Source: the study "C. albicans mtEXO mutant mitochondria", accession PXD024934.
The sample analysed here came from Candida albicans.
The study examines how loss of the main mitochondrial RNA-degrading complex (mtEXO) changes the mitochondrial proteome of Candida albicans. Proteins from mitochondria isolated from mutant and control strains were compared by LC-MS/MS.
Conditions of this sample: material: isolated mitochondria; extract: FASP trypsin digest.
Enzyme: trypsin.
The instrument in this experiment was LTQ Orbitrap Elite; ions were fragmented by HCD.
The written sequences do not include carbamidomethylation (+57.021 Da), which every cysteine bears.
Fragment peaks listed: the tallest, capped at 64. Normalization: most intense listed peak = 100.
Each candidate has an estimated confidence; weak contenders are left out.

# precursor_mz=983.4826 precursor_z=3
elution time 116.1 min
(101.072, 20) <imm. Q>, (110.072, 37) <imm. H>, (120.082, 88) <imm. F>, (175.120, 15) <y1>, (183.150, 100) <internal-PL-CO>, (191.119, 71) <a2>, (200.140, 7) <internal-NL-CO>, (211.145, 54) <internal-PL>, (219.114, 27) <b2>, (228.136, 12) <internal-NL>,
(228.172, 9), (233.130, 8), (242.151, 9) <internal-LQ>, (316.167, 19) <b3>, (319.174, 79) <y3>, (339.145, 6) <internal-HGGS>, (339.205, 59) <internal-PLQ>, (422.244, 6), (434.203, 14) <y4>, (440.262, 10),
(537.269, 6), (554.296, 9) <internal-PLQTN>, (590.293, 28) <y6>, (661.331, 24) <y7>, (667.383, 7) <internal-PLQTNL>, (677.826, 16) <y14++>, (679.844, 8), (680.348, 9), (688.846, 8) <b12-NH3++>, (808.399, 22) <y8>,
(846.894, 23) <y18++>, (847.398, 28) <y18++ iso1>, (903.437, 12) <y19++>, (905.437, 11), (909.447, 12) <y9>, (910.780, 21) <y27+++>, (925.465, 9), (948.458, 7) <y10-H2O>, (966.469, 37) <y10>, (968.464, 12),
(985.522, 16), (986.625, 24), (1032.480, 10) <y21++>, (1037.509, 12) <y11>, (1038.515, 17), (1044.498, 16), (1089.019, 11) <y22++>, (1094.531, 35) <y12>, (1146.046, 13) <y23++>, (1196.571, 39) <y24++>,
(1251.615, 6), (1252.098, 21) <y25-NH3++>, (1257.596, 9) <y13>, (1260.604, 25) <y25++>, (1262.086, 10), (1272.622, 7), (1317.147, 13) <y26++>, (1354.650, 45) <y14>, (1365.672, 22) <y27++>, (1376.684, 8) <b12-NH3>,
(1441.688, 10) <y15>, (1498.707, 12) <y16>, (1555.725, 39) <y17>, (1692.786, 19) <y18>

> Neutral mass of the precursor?
2947.426 Da, found by subtracting 1.00728 from the m/z and multiplying the difference by 3.

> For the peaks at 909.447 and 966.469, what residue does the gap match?
Observed difference: 57.022. Matching residue: glycine (G). Residue mass: 57.021.

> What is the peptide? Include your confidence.
* AFPLQTNLEEIHGGSPYGAGTFAGVDGSR (confident)